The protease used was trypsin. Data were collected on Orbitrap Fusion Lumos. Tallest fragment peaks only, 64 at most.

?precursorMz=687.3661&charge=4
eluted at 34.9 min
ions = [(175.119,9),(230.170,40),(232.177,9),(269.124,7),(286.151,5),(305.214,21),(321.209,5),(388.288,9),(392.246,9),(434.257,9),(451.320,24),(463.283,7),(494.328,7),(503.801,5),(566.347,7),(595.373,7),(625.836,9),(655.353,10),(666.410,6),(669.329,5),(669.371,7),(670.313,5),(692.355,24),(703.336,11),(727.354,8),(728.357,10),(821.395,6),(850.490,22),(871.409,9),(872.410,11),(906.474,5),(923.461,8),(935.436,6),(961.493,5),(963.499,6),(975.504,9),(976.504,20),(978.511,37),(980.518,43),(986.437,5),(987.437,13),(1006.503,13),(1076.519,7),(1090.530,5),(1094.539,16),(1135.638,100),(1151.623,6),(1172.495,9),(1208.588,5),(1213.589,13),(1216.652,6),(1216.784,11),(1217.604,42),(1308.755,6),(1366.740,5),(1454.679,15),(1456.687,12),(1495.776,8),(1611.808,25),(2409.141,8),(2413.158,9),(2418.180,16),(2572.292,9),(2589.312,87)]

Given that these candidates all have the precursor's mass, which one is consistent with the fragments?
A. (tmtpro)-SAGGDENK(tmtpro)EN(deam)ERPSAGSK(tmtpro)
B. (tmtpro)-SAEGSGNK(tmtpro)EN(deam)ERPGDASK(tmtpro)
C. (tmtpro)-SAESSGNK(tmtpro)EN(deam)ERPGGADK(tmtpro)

Pick A, (tmtpro)-SAGGDENK(tmtpro)EN(deam)ERPSAGSK(tmtpro). Matches (b and y ions) = 13 for A, 3 for B and 4 for C.

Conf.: 0.99
Peaks accounted for:
* 451.32 = y1+ +K(tmtpro)
* 595.37 = y3+ +GS
* 666.41 = y4+ +A
* 850.49 = y6+ +PS
* 503.80 = y7++ +R
* 1135.64 = y8+ +E
* 625.84 = y9++ +N(deam)
* 392.25 = b1+ +(tmtpro)-S
* 463.28 = b2+ +A
* 692.36 = b5+ +GGD
* 821.40 = b6+ +E
* 935.44 = b7+ +N
* 1611.81 = b10+ +K(tmtpro)EN(deam)
* 305.21 = whole tag